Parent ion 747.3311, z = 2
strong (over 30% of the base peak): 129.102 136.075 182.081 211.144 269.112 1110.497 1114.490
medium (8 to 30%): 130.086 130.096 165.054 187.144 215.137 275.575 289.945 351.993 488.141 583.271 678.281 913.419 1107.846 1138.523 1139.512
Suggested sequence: YDENRPYSISSY
Estimated confidence: 90%
PTMs: none; Error: +0.4 ppm; Bond coverage: 4 of 11; Neutral mass: 1492.648 Da
Fragment assignments: 136.075 [Imm-Y], 182.081 [y1], 269.112 [y2], 678.281 [b5], 1138.523 [b9]

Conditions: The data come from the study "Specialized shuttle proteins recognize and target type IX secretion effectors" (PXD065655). The sample comes from Flavobacterium johnsoniae. The peptides come from proteins digested with trypsin. What were the spectra measured on? Q Exactive Plus. Multiply charged fragments may be listed at their singly charged m/z, since the data were charge-deconvoluted.